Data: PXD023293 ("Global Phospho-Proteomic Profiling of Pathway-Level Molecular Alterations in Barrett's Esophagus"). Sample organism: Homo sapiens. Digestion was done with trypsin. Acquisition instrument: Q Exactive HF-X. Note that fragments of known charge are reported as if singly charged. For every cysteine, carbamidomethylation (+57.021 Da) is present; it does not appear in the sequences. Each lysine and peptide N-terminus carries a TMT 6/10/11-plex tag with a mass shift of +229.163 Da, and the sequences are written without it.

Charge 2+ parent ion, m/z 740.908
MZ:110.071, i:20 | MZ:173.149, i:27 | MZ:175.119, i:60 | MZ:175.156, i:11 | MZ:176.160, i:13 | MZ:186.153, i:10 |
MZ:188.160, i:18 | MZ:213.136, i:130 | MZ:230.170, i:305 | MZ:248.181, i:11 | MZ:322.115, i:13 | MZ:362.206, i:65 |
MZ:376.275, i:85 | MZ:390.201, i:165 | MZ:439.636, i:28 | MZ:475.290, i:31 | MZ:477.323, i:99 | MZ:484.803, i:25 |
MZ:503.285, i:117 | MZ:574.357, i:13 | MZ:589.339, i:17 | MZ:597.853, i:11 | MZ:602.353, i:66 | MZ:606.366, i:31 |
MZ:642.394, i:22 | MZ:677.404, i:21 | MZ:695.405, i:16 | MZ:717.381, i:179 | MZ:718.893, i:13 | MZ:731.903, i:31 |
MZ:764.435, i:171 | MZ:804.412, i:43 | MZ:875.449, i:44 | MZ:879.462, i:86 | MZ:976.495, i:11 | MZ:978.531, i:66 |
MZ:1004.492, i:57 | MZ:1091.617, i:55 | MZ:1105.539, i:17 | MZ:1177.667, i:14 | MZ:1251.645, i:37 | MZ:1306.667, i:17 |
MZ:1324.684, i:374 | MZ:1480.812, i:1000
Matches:
#1 CLVDSAETK 99%
Molecular formula: C57[13C]8H111N13[15N]2O21S
Explained intensity: 76%
Bonds covered: 8 of 8
Source protein: LLGL scribble cell polarity complex component 2 (LLGL2, Q6P1M3)
Location: 933-941
Observed mass: 1479.801 Da
Peak identities:
y1 376.275
y2 477.323
y3 606.366
y4 677.404
y5 764.435
y6 879.462
y7 978.531
y8 1091.617
b1 390.201
b2 503.285
b3 602.353
b4 717.381
b5 804.412
b6 875.449
b7 1004.492
b8 1105.539
y3-NH3 589.339
a1 362.206
a2 475.290
a3 574.357
a7 976.495
prec-H2O^2 731.903
prec 1480.812
intact tag 230.170